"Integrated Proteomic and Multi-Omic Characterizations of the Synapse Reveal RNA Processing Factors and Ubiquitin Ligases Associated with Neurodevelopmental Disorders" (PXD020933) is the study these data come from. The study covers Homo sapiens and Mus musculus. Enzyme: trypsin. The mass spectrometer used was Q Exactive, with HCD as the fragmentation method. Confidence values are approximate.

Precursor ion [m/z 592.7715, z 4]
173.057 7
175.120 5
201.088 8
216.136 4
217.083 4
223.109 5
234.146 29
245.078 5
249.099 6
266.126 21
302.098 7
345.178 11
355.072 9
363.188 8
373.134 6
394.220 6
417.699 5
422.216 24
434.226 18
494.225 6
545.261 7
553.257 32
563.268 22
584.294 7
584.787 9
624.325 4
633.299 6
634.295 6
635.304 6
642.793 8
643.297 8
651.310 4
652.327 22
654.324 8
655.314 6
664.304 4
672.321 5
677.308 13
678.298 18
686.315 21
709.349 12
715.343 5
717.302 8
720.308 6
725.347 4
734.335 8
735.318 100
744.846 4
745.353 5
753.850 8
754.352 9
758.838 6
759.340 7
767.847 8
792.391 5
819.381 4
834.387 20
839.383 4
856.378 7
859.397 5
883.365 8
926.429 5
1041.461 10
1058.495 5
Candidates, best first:
- HQGVMVGM(ox)GQKDSYVGDEAQ(deam)SK | 0.99
Mods: oxidation on M8 and deamidation on Q20 | Formula: C97H154N28O37S2 | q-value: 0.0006 | Order taken from the database: H1-Q2, G3-V4, G9-Q10, K11-D12, S21-K22
Peaks accounted for:
y7+: 735.32
b5+: 553.26
y2+: 234.15
b4+: 422.22
b6+: 652.33
y5+: 563.27
b13++: 686.32
b2+: 266.13
y8+: 834.39
y4+: 434.23
y6+: 678.30
b13-H2O++: 677.31
b7+: 709.35
y3-H2O+: 345.18
b10+: 1041.46
b12++ iso1: 643.30
b14++: 767.85
y3+: 363.19
EA internal: 201.09
y7-H2O+: 717.30
b12++: 642.79
b15+++: 545.26
b8+: 856.38
GDE internal: 302.10
GD internal: 173.06
b14-NH3++: 759.34
b2-NH3+: 249.10
KDSY internal: 494.23
b14-H2O++: 758.84
b6-NH3+: 635.30
GDEA internal: 373.13
a4+: 394.22
DE internal: 245.08
y8++: 417.70
y2-H2O+: 216.14
y12++: 664.30
Q(deam)S internal: 217.08